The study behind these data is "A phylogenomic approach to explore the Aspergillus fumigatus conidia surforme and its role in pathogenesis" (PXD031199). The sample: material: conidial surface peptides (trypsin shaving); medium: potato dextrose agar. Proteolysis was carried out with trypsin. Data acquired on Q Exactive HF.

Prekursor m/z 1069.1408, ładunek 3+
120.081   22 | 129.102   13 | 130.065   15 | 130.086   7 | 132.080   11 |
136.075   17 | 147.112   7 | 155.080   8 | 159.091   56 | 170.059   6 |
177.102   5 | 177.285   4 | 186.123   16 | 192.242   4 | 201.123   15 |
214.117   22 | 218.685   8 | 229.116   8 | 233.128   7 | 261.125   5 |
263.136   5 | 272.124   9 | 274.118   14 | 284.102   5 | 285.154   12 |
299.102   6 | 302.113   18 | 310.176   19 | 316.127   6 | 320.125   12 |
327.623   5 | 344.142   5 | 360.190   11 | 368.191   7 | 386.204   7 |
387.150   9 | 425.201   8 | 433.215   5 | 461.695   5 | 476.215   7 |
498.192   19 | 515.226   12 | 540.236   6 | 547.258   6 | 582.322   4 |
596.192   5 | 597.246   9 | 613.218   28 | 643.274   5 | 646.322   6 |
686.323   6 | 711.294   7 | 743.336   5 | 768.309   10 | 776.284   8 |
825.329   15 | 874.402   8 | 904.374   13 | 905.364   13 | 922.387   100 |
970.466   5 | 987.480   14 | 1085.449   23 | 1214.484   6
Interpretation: NVATM(+15.99)INNLGFDGVDIDWEYPGGNGDDYK [99%]
Formula: C140H201N35O50S
Theoretical neutral mass: 3204.3982 Da
Share of listed intensity explained: 80%
Bond coverage: 17 of 28
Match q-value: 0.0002
Measured neutral mass: 3204.401 Da
Annotated peaks: 147.11 = y1 +K; 310.18 = y2 +Y; 425.20 = y3 +D; 540.24 = y4 +D; 597.25 = y5 +G; 711.29 = y6 +N; 768.31 = y7 +G; 825.33 = y8 +G; 922.39 = y9 +P; 461.70 = y9^2+; 1085.45 = y10 +Y; 1214.48 = y11 +E; 214.12 = b2 +NV; 285.15 = b3 +A; 386.20 = b4 +T; 646.32 = b6 +M(+15.99)I; 874.40 = b8 +NN; 987.48 = b9 +L; 129.10 = y1-18; 130.09 = y1-17; 904.37 = y9-18; 905.36 = y9-17; 368.19 = b4-18; 515.23 = b5-18; 582.32 = b6-64; 743.34 = b7-17; 970.47 = b9-17; 186.12 = a2; 155.08 = internal-PG; 201.12 = internal-DI-28; 229.12 = internal-DI; 261.13 = internal-M(+15.99)I; 272.12 = internal-DGV; 274.12 = internal-DW-28; 302.11 = internal-DW; 316.13 = internal-WE; 320.13 = internal-ATM(+15.99); 344.14 = internal-DID; 387.15 = internal-DGVD; 476.22 = internal-TM(+15.99)IN; 498.19 = internal-PGGNGD; 120.08 = immonium F; 136.08 = immonium Y; 159.09 = immonium W